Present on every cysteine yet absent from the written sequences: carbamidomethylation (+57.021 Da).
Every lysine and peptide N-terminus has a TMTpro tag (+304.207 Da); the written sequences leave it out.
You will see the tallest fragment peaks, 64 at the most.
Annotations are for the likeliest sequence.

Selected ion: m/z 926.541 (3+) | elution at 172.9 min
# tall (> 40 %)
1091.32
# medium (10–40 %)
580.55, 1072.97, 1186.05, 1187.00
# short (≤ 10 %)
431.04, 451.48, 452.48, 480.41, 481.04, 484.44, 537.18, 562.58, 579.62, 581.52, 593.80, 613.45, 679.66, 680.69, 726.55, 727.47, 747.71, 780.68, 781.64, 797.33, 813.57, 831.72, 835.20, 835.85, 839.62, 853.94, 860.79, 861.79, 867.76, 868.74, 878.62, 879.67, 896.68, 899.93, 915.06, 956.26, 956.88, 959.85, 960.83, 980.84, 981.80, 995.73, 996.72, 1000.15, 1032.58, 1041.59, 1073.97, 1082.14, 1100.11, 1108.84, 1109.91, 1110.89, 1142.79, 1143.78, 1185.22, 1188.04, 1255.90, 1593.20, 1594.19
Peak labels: y1 +K = 451.48; y2 +E = 580.55; y3 +V = 679.66; y4 +T = 780.68; y5 +S = 867.76; y6 +L = 980.84; y7 +E = 1109.91; y12 = 1593.20; y12++ = 797.33; b4 = 747.71; b5 +L = 860.79; b8 +VLL = 1186.05; b15++ = 956.26; y2-H2O = 562.58; y17++ or b7 = 1072.97; y1 M+1 = 452.48; y2 M+1 = 581.52; y3 M+1 = 680.69; y4 M+1 = 781.64; b5 M+1 = 861.79; y5 M+1 = 868.74; y6 M+1 = 981.80; y7 M+1 = 1110.89; b8 M+1 = 1187.00; y12 M+1 = 1594.19
Putative peptide: ELSLLVLLPDDGVELSTVEK
How sure: high
Mods: only the fixed ones | Formula: C113[13C]14H215N23[15N]4O40 | Protein's organism: Homo sapiens | Observed mass: 2776.601 Da

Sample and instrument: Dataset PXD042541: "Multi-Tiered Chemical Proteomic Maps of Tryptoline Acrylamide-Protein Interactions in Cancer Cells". The sample analysed here came from Homo sapiens. Protein digestion was performed with trypsin. The experiment used CID for fragmentation. Fragment tolerance: 0.5 m/z.